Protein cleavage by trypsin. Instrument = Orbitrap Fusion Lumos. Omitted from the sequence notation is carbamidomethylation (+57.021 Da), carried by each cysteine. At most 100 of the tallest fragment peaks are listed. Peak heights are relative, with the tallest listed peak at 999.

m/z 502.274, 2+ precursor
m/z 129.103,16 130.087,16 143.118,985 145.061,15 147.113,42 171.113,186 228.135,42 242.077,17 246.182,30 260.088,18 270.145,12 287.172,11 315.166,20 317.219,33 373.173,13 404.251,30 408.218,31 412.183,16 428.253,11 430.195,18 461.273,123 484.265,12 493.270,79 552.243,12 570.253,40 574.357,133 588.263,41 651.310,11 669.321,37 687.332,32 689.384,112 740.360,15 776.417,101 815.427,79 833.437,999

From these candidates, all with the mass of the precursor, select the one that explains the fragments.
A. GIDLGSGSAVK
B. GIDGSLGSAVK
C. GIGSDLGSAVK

Option: C; peptide: GIGSDLGSAVK.

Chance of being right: 99%
Matched peaks: 147.113 -> y1, 246.182 -> y2, 317.219 -> y3, 404.251 -> y4, 461.273 -> y5, 574.357 -> y6, 689.384 -> y7, 776.417 -> y8, 833.437 -> y9, 171.113 -> b2, 228.135 -> b3, 315.166 -> b4, 430.195 -> b5, 687.332 -> b8, 129.103 -> y1-H2O, 130.087 -> y1-NH3, 815.427 -> y9-H2O, 408.218 -> y9-H2O^2, 412.183 -> b5-H2O, 669.321 -> b8-H2O, 740.360 -> b9-H2O, 143.118 -> a2, 287.172 -> a4, 493.270 -> parent-H2O^2, 145.061 -> internal GS, 242.077 -> internal GSD-H2O, 260.088 -> internal GSD, 373.173 -> internal IGSD